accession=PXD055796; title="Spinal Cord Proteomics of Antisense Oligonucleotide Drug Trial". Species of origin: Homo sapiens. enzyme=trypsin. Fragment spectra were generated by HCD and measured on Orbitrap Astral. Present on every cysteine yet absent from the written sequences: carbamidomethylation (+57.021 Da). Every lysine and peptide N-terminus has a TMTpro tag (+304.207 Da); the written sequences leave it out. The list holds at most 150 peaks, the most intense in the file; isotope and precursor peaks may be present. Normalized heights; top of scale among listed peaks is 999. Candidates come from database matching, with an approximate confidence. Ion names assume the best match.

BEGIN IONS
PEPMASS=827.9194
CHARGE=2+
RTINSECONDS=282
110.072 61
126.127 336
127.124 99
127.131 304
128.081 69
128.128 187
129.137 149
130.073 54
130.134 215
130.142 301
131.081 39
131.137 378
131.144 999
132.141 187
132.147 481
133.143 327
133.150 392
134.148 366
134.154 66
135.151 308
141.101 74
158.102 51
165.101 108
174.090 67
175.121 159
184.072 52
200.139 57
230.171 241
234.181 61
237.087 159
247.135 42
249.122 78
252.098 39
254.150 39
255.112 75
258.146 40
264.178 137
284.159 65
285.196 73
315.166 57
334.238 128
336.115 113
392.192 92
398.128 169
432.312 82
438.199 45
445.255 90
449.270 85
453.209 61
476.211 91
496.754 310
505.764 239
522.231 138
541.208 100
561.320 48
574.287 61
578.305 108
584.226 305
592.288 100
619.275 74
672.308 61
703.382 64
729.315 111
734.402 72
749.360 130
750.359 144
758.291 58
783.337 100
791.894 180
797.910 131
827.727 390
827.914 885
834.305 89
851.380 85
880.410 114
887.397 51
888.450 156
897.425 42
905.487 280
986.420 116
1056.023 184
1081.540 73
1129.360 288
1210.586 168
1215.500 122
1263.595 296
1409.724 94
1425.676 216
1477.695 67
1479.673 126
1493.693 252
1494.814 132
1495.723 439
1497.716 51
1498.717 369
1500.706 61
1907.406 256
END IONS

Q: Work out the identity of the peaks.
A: 175.121: y1, 445.255: y5, 574.287: y6, 905.487: y9, 1263.595: y13, 449.270: b2, 578.305: b3, 750.359: b5, 897.425: b6, 1081.540: b8, 1210.586: b9, 888.450: y9-17, 126.127: tag reporter, 127.124: tag reporter, 127.131: tag reporter, 128.128: tag reporter, 129.137: tag reporter, 130.134: tag reporter, 130.142: tag reporter, 131.137: tag reporter, 131.144: tag reporter, 132.141: tag reporter, 132.147: tag reporter, 133.143: tag reporter, 133.150: tag reporter, 134.148: tag reporter, 134.154: tag reporter, 135.151: tag reporter

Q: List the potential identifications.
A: SGEGDFLAEGGGVR
Reliability: confident
Runners-up: -

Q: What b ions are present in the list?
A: b2, b3, b5, b6, b8 and b9.

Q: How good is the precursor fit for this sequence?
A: Calculated m/z: 827.9214; error: -2.4 ppm.

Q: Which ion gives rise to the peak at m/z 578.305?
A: m/z 578.305 is b3: the first 3 residues (SGE), charge 1+.

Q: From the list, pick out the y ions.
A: y1, y5, y6, y9 and y13.